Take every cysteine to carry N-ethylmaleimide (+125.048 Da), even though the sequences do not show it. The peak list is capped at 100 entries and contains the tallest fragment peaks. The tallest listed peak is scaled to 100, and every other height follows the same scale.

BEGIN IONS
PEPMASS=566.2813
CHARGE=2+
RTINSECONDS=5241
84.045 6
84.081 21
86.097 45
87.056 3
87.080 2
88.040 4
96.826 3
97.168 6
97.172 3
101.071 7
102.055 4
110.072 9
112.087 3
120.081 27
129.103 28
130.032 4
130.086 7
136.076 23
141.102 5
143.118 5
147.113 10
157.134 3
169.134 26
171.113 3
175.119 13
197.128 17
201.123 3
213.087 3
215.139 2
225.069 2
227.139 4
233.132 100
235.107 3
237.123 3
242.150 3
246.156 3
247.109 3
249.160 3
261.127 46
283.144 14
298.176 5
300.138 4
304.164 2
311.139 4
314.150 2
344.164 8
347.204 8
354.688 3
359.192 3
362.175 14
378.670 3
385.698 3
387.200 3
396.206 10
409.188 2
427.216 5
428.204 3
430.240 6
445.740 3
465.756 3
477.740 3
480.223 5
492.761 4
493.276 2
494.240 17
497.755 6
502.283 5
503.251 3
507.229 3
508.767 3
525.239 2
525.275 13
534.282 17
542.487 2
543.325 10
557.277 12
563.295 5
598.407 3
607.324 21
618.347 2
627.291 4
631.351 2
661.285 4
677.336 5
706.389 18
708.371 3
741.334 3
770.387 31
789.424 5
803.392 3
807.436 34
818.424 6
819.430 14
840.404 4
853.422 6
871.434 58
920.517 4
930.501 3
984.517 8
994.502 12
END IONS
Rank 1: M[Oxidation]LTYLM[Oxidation]TAR [almost certain, 99%]
PTMs: oxidation on M1 and oxidation on M6
Formula: C48H82N12O15S2
Error: +1.5 ppm
Share of listed intensity explained: 58%
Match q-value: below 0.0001
Protein match: Cullin-associated NEDD8-dissociated protein 1 (Cand1, Q9VKY2)
Taxon: Drosophila melanogaster
Observed mass: 1130.548 Da
Fragment matches:
| m/z | ion |
|---|---|
| 175.12 | y1 |
| 246.16 | y2 |
| 347.20 | y3 |
| 494.24 | y4 |
| 607.32 | y5 |
| 304.16 | y5(2+) |
| 770.39 | y6 |
| 385.70 | y6(2+) |
| 871.43 | y7 |
| 984.52 | y8 |
| 492.76 | y8(2+) |
| 261.13 | b2 |
| 362.18 | b3 |
| 525.24 | b4 |
| 430.24 | y4-CH4SO |
| 543.33 | y5-CH4SO |
| 706.39 | y6-CH4SO |
| 807.44 | y7-CH4SO |
| 853.42 | y7-H2O |
| 427.22 | y7-H2O(2+) |
| 920.52 | y8-CH4SO |
| 197.13 | b2-CH4SO |
| 298.18 | b3-CH4SO |
| 344.16 | b3-H2O |
| 507.23 | b4-H2O |
| 233.13 | a2 |
| 534.28 | prec-CH4SO(2+) |
| 557.28 | prec-H2O(2+) |
| 215.14 | internal-LT |
| 86.10 | immonium L/I |
| 112.09 | immonium R-NH3 |
| 136.08 | immonium Y |

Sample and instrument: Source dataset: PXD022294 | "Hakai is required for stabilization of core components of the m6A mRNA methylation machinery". The sample was obtained from Drosophila melanogaster. Sample conditions: strain: S2R+; material: cells; genotype: control knockdown (lacZ dsRNA). The sample was digested using trypsin. Acquisition: HCD on Q Exactive Plus.